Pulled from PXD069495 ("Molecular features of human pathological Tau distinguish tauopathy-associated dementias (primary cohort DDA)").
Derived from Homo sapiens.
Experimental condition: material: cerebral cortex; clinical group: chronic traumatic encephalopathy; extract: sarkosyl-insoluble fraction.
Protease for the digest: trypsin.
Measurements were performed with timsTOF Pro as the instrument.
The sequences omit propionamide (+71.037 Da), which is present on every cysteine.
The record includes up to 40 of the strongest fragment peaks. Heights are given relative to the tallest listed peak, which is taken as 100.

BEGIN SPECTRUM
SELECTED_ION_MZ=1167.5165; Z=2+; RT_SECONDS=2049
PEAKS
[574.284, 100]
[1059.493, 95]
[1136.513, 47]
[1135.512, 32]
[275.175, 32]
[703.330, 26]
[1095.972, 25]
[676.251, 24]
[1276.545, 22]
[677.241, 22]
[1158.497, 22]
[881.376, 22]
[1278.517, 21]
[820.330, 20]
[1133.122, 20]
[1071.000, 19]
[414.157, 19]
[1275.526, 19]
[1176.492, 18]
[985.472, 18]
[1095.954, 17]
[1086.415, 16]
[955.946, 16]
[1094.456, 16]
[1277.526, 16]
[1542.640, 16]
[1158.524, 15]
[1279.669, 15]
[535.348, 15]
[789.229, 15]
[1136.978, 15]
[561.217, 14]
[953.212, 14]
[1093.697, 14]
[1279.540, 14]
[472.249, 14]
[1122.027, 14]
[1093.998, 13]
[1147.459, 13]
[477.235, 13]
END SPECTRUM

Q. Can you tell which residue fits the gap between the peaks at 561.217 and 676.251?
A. Gap 115.034: aspartate (D), residue mass 115.027.

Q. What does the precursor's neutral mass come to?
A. Subtract 1.00728 from the m/z and multiply the result by 2: 2333.018 Da.

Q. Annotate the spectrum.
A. 275.175 [y2], 477.235 [y4], 574.284 [y5], 703.330 [y6], 1059.493 [y10], 955.946 [y17^2], 1093.998 [y19^2], 561.217 [b4], 676.251 [b5], 1275.526 [b10], 1094.456 [b19^2], 1542.640 [b13-18], 1158.497 [precursor-18^2]

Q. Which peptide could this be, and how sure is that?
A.
#1 M[+15.9949]EFHDQQELTPSTAEPSDQK | 0.99

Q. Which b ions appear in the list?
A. b4, b5, b10 and b19.

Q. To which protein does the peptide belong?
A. Microtubule-associated protein 2 (MAP2, P11137), residues 159 to 178.